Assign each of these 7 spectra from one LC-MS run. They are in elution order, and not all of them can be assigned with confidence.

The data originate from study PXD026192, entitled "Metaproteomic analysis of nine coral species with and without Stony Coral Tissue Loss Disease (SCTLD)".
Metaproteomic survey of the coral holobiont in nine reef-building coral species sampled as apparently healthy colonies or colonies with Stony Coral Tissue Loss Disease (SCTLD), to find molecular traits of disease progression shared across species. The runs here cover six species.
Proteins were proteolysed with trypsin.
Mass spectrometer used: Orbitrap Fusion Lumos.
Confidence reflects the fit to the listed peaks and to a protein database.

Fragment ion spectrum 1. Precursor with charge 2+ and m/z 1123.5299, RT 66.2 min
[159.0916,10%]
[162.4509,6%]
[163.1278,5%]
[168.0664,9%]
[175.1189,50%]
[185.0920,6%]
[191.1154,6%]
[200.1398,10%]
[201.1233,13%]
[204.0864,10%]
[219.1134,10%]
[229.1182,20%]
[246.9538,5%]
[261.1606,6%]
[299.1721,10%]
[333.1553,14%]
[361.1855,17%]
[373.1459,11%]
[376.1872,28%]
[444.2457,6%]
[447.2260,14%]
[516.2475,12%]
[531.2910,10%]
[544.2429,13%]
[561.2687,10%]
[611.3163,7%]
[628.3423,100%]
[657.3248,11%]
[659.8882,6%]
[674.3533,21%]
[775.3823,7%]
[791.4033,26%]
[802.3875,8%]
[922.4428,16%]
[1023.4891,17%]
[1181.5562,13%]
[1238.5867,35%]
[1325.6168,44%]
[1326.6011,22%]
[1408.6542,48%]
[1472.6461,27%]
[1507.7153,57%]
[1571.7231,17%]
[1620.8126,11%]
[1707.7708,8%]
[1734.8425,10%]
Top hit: DLFANIVM[Oxidation]SGGTTMYPGIADR as its M+1 isotope
Certainty: probable
Fragment ions:
ion	m/z
y6+	628.34
y15-CH4SO+	1507.72
y1+	175.12
y14-CH4SO+	1408.65
y13+	1325.62
y12+	1238.59
b3+	376.19
y14+	1472.65
y7+	791.40
b6+	674.35
b2+	229.12
y9+	1023.49
y15+	1571.72
y3+	361.19
y8+	922.44
FAN internal	333.16
b4+	447.23
b5-NH3+	544.24
y11+	1181.56
a2+	201.12
y16-CH4SO+	1620.81
b6-NH3+	657.32
y17-CH4SO+	1734.84
y5+	531.29
b5+	561.27
ANI internal	299.17
FA internal	219.11
y6-NH3+	611.32
LF internal	261.16

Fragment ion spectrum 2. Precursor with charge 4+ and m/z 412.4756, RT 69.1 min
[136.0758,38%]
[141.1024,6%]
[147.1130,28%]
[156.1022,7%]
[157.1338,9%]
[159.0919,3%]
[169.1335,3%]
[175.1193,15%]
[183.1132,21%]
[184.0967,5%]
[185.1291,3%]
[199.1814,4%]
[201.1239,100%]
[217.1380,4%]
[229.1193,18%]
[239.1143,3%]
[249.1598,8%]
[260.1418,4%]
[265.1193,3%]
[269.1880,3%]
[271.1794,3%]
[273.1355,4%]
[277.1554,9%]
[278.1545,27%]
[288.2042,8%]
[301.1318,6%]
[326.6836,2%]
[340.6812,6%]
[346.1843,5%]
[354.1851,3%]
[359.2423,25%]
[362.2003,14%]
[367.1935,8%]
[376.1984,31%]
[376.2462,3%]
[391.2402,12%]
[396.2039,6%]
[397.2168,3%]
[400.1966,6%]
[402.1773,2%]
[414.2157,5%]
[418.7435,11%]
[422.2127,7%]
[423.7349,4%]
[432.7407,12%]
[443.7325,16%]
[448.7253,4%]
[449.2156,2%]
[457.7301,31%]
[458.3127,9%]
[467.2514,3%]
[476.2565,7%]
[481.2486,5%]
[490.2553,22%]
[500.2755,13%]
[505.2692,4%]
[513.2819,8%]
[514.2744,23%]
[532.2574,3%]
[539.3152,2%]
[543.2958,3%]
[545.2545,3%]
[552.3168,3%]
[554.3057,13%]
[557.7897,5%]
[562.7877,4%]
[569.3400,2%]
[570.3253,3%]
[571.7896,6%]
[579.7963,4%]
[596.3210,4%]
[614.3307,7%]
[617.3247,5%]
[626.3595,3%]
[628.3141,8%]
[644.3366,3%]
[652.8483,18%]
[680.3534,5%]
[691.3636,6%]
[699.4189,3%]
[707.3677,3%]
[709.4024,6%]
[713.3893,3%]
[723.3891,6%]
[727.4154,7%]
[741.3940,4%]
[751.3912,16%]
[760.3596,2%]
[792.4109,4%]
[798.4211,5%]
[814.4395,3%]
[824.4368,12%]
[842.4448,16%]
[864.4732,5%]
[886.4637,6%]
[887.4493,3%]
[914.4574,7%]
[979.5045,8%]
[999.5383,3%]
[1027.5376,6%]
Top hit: LDLAGRDLTHYLMK as its M+1 isotope
Certainty: confident
Fragment ions:
ion	m/z
a2+	201.12
imm. Y	136.08
y1+	147.11
y2+	278.15
y11++	652.85
b2+	229.12
y4+	554.31
y3+	391.24
y5+	691.36
b7-H2O+	723.39
AGRD internal	400.20
y10++	617.32
y5++	346.18
HYL internal	414.22
y2-H2O+	260.14
b7+	741.39
y6+	792.41
y11-NH3++	644.34
b6+	626.36
HYLM internal	545.25
THY internal	402.18

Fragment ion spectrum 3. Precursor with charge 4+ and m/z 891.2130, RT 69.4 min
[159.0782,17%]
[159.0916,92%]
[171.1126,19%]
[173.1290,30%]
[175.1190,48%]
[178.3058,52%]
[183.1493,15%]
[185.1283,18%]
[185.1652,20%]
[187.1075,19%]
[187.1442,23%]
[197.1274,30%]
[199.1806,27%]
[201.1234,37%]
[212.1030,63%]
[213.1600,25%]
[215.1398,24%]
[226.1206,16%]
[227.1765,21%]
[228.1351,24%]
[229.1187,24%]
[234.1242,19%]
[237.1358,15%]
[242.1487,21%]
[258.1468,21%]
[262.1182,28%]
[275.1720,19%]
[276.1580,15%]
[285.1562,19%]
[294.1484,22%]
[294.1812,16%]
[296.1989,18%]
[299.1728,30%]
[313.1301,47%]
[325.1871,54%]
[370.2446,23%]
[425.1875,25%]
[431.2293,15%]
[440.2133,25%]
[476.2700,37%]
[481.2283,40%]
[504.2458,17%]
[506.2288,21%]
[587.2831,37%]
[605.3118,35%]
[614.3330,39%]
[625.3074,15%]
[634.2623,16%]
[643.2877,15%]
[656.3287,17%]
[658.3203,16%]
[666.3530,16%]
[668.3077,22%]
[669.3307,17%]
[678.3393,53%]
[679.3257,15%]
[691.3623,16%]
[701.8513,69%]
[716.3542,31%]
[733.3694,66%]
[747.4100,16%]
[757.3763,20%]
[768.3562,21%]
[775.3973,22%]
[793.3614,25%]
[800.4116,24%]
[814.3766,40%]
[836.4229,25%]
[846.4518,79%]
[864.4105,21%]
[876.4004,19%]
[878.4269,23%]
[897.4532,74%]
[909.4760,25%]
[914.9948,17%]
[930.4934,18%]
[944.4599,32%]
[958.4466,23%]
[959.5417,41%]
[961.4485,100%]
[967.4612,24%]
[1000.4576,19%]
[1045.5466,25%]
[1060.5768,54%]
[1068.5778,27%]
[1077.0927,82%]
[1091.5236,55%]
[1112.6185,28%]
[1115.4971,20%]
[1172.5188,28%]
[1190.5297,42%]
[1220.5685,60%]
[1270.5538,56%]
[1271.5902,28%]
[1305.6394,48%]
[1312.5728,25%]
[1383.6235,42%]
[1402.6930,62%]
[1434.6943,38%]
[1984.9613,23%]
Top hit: FGLDATAVGDEGGFAPNILNNKDALTLIQESIEK as its M+1 isotope
Certainty: probable
Fragment ions:
ion	m/z
y19++	1077.09
y7+	846.45
y6+	733.37
y9+	1060.58
PNI internal	325.19
b13+	1190.53
y8+	959.54
y11-NH3++	614.33
b6-H2O+	587.28
y4+	476.27
y5+	605.31
y6-NH3+	716.35
y20++	1112.62
GGF internal	262.12
b13-H2O+	1172.52
y19-NH3++	1068.58
AVG internal	228.14
b8+	775.40
y2-H2O+	258.15
b12-H2O+	1115.50
b8-H2O+	757.38
b5+	504.25
y16++	914.99
b7-H2O+	658.32
PNILNN internal	666.35
y2+	276.16

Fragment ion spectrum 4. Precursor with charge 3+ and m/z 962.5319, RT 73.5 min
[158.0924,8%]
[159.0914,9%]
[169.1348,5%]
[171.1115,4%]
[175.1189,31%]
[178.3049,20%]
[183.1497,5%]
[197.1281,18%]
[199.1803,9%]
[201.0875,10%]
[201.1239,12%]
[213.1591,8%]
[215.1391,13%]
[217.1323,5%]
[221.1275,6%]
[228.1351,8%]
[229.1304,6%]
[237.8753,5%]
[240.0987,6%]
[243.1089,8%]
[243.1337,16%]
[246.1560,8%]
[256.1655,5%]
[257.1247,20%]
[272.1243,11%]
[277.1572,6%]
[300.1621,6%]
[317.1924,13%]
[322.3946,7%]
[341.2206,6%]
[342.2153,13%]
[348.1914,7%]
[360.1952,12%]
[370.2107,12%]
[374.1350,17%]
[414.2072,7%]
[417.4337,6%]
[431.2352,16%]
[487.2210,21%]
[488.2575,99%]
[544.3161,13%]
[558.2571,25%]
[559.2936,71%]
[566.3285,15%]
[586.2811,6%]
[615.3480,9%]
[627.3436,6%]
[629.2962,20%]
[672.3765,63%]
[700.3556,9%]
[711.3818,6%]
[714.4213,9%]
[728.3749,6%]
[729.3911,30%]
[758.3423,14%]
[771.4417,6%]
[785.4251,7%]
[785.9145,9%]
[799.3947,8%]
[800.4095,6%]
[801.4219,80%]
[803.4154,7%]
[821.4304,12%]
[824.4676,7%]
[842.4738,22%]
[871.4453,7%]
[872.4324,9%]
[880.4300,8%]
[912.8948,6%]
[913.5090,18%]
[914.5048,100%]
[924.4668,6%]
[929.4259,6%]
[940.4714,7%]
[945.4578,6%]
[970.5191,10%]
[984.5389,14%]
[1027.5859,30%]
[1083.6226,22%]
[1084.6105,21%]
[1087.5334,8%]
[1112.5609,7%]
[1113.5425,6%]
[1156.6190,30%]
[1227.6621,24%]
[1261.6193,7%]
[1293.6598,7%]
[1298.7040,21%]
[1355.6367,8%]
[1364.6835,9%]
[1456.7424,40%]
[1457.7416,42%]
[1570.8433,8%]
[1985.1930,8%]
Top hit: no confident match

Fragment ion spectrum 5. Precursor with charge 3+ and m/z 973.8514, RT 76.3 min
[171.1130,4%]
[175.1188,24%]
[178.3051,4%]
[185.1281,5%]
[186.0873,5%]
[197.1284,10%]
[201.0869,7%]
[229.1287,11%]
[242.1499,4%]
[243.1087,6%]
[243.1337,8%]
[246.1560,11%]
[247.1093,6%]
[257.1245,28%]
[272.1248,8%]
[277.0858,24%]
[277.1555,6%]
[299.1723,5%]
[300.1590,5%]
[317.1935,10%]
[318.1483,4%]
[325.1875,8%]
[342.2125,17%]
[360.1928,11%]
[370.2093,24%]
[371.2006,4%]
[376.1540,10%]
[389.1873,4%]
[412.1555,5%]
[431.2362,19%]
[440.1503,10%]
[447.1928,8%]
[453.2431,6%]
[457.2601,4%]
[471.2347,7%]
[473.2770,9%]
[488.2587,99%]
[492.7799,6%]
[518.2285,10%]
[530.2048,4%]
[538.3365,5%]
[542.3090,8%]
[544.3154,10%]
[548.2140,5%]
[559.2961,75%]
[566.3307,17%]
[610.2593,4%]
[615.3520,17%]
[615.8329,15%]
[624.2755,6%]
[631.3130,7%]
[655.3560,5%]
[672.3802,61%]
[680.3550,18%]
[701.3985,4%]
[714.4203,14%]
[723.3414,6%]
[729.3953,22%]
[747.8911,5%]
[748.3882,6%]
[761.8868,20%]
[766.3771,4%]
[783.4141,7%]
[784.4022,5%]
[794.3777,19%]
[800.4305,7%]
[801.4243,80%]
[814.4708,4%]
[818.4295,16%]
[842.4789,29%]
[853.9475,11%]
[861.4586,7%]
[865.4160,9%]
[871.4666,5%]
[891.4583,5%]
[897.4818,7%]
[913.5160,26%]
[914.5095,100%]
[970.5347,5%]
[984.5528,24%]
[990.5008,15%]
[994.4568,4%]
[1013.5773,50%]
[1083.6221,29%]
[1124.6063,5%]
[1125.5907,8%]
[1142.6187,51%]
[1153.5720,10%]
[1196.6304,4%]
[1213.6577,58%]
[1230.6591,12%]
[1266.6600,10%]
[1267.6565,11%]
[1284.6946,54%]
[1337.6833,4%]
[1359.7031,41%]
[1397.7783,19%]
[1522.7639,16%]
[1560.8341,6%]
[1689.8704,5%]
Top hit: unknown

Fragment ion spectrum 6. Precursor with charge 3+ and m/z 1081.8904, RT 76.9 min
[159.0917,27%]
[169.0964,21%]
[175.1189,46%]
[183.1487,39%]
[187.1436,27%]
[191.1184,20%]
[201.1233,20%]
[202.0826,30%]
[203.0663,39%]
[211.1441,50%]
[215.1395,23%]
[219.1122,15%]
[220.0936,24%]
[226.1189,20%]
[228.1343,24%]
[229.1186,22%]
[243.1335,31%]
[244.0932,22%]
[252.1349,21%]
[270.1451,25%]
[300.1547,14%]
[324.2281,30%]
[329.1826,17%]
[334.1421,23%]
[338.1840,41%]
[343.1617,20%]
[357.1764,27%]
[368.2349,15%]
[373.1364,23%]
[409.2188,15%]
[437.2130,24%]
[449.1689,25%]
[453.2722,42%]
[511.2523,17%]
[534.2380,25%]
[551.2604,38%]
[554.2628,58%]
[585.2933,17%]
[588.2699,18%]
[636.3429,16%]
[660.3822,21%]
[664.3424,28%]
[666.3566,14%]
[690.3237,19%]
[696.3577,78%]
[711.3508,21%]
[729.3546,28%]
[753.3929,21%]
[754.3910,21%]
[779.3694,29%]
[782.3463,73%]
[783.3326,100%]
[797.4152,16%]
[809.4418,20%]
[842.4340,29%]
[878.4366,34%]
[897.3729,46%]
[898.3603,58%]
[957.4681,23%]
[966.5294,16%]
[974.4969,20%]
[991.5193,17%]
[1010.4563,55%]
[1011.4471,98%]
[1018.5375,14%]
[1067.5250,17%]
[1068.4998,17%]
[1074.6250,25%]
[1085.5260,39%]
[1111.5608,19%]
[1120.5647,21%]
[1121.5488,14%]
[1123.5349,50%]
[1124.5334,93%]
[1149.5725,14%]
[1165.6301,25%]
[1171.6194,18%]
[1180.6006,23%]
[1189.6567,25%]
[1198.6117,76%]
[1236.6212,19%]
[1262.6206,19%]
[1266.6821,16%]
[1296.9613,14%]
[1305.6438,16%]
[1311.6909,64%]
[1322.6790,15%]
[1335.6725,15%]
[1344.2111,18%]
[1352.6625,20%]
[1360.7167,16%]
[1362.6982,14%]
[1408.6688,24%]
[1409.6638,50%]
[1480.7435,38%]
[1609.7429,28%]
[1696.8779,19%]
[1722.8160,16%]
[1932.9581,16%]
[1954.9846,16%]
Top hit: AGPAVDAFIEQLVPLLEAGDIIIDGGN[Deamidated]SEYR
Certainty: possible
Fragment ions:
ion	m/z
y7+	783.33
y9+	1011.45
y10+	1124.53
b13+	1311.69
y8+	898.36
y4+	554.26
y13+	1409.66
y1+	175.12
PLLE internal	453.27
y2+	338.18
PLL internal	324.23
b9+	842.43
b8+	729.35
y15+	1609.74
AVDA internal	357.18
DAF internal	334.14
EAGD internal	373.14
AGD internal	244.09
b8-H2O+	711.35
b3+	226.12
IDGG internal	343.16
b6+	511.25
y16+	1722.82
y18+	1932.96
y24-H2O++	1322.68

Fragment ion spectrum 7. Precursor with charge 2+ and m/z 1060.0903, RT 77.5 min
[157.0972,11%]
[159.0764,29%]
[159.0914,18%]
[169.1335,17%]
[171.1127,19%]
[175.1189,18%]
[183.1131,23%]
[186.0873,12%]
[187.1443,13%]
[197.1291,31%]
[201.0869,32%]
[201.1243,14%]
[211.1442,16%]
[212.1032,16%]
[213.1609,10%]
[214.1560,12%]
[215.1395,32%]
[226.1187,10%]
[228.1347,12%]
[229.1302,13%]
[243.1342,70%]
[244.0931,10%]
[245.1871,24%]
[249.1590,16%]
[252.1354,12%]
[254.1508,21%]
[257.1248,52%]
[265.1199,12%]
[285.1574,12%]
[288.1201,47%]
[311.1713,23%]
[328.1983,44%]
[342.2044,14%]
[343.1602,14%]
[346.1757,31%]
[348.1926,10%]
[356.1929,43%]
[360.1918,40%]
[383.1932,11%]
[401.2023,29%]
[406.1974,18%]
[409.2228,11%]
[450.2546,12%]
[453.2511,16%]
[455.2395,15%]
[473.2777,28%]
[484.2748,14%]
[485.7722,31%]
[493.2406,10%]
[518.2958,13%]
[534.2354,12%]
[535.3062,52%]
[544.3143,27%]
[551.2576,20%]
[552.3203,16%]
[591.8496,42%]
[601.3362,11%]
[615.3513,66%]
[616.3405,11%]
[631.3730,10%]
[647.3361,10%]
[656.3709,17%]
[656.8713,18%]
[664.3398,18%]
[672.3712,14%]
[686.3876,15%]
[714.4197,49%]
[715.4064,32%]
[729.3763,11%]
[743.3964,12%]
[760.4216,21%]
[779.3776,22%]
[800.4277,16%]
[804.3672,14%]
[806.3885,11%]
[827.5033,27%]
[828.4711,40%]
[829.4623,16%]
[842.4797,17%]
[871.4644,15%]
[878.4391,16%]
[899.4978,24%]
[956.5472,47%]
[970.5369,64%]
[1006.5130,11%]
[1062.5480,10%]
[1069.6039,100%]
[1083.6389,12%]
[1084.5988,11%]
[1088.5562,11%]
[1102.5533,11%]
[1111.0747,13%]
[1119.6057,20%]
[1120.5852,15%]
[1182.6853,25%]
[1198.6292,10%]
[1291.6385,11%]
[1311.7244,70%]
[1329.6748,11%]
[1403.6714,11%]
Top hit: VGAGAPVYLAAVLEYLSAEIL
Certainty: confident
Fragment ions:
ion	m/z
b12+	1069.60
b14+	1311.72
PVYLAA internal	615.35
b11+	970.54
GAGA internal	257.12
SAE internal	288.12
a5+	328.20
b5+	356.19
b9+	828.47
PVY internal	360.19
LSAE internal	401.20
PVYL internal	473.28
PVYLA internal	544.31
b13+	1182.69
y2+	245.19
b10+	899.50
LEY internal	406.20
b7+	552.32
b6+	453.25
VLE internal	342.20
b4+	285.16
b3+	228.13
GAG internal	186.09
b2+	157.10
GAP internal	226.12
YLA internal	348.19